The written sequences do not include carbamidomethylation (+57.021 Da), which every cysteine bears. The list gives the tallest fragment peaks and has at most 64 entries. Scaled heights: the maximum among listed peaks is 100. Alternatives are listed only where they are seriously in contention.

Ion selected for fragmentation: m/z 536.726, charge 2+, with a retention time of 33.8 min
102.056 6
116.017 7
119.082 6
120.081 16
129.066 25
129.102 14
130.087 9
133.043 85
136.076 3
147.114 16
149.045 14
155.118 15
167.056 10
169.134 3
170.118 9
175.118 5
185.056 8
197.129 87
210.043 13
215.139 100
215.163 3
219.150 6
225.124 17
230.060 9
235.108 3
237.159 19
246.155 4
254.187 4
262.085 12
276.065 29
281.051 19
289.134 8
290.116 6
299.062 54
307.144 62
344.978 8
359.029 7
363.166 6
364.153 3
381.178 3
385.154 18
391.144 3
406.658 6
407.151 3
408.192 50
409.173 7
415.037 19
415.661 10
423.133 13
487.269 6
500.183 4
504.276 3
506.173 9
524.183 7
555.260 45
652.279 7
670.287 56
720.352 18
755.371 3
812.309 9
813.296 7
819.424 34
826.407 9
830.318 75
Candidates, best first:
* EICDFTCK | 99%
Mods: only the fixed ones
Chemical formula: C44H69N11O16S2
Monoisotopic mass: 1071.4365 Da
Bond coverage: 6 of 7
Source protein: Peptidase, M20D family (CD630_13980, Q18BR9)
Position in protein: 279-286
Organism: Clostridioides difficile
Matched peaks: y1 147.11; y2 307.14; y3 408.19; y4 555.26; y5 670.29; y6 830.32; y6++ 415.66; y1-H2O 129.10; y1-NH3 130.09; y2-H2O 289.13; y2-NH3 290.12; y5-H2O 652.28; y6-H2O 812.31; y6-NH3 813.30; y6-H2O++ 406.66; y6-NH3++ 407.15; b2-H2O 225.12; b3-H2O 385.15; b4-H2O 500.18; a1 102.06; a2 215.14; internal TC 262.09; internal CD 276.07; internal DFT 364.15; internal CDF 423.13; internal CDFT 524.18; immonium F 120.08; immonium C(cam) 133.04

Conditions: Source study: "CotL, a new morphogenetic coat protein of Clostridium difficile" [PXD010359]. Sample from Clostridioides difficile 630. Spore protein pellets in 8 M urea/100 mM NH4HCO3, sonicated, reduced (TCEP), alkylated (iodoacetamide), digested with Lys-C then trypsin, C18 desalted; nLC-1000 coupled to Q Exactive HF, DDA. Sample conditions: strain: 630; material: spores; extract: total spore proteins, urea 8 M. The proteins underwent trypsin digestion. For these measurements the instrument was Q Exactive HF and fragmentation was done by HCD.